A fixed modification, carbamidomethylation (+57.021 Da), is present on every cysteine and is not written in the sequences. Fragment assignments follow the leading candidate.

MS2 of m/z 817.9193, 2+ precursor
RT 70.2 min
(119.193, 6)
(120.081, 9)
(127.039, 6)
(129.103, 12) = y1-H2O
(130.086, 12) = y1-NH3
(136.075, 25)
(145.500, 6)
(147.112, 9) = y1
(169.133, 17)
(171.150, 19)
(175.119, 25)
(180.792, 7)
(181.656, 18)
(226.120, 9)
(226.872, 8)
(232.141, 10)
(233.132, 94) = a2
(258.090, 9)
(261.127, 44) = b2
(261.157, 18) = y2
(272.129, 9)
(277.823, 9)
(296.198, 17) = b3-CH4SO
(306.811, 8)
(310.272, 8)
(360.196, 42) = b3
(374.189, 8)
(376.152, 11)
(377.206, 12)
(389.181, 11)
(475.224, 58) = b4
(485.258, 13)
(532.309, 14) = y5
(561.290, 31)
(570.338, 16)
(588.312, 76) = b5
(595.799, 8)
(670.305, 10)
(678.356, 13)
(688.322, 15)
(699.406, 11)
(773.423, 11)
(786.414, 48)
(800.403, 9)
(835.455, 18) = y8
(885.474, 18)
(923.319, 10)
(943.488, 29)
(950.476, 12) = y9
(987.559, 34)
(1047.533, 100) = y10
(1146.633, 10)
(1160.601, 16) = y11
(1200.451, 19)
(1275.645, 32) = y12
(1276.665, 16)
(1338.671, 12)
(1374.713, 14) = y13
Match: M(+15.99)IVDLPDTTTTAVNK (0.99)
Mods: oxidation on M1 | Molecular formula: C69H119N17O26S | Mass error: +0.5 ppm | Explained intensity: 50% | Bonds covered: 9 of 14 | Source protein: OXPP cycle protein OpcA (opcA, O06813) | Order not shown by the fragments: M1-I2, T11-V13

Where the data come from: organism=Mycobacterium tuberculosis H37Rv. Cultures induced with anhydrotetracycline 36 h, labelled with azidohomoalanine 12 h; newly synthesized proteins captured on alkyne click-chemistry resin, on-column trypsin digestion; label-free LC-MS/MS on Orbitrap Eclipse. The protease used was trypsin. MS used: Orbitrap Eclipse.